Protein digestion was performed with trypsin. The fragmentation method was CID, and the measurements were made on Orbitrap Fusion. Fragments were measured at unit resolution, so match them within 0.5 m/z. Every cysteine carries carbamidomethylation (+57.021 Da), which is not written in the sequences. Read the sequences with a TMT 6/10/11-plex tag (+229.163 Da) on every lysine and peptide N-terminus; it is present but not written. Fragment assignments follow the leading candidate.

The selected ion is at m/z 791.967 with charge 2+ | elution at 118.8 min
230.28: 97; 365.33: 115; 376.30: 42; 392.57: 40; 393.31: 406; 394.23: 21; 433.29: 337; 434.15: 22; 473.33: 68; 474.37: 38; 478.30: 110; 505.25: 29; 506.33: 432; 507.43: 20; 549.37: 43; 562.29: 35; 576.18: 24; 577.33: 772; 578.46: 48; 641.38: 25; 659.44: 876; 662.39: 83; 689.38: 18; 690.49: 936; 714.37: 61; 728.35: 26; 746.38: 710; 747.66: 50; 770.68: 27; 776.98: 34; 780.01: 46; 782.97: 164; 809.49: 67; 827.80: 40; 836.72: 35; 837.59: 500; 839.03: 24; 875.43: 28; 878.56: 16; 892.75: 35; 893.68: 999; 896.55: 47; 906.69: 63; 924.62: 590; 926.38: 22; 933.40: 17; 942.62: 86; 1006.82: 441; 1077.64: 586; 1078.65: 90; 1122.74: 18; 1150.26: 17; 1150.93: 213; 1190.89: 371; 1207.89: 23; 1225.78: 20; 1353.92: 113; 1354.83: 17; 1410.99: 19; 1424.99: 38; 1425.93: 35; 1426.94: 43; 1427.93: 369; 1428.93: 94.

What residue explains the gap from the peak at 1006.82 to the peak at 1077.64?
The difference is 70.82, which corresponds to alanine (A), residue mass 71.04.

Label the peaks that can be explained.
[(376.30, "y1"), (433.29, "y2"), (562.29, "y3"), (659.44, "y4"), (746.38, "y5"), (893.68, "y6"), (1006.82, "y7"), (1077.64, "y8"), (1190.89, "y9"), (393.31, "b1"), (506.33, "b2"), (577.33, "b3"), (690.49, "b4"), (837.59, "b5"), (924.62, "b6"), (1150.93, "b8"), (1207.89, "b9"), (641.38, "y4-H2O"), (728.35, "y5-H2O"), (875.43, "y6-H2O"), (906.69, "b6-H2O"), (365.33, "a1"), (478.30, "a2"), (549.37, "a3"), (662.39, "a4"), (809.49, "a5"), (896.55, "a6"), (782.97, "parent-H2O 2+"), (394.23, "b1 iso1"), (434.15, "y2 iso1"), (507.43, "b2 iso1"), (578.46, "b3 iso1"), (1078.65, "y8 iso1")]

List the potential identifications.
YIAIFSPEGK, probability 99%

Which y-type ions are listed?
y1, y2, y3, y4, y5, y6, y7, y8 and y9.

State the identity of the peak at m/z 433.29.
The signal at m/z 433.29 is annotated y2: the last 2 residues (GK), charge 1+.